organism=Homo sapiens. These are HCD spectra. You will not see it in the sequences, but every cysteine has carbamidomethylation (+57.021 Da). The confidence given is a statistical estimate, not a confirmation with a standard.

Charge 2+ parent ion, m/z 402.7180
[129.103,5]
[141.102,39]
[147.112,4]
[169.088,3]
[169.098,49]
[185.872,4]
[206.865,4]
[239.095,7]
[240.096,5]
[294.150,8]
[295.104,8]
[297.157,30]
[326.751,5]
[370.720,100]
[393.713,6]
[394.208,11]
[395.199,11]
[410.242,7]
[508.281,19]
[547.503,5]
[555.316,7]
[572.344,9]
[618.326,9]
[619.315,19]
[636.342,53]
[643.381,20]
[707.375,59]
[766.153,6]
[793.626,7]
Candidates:
1. PAQITM[Oxidation]K (prob. 0.99)
Error: +0.4 ppm | Backbone bonds with an ion: 6 of 6 | Observed mass: 803.421 Da
Peak assignments: 370.720 is prec-CH4SO^2+, 707.375 is y(6), 636.342 is y(5), 169.098 is b(2), 141.102 is a(2), 297.157 is b(3), 643.381 is y(6)-CH4SO, 508.281 is y(4), 619.315 is y(5)-NH3, 394.208 is prec-NH3^2+, 395.199 is y(3), 618.326 is y(5)-H2O, 572.344 is y(5)-CH4SO, 294.150 is y(2), 410.242 is b(4), 393.713 is prec-H2O^2+, 129.103 is y(1)-H2O, 147.112 is y(1)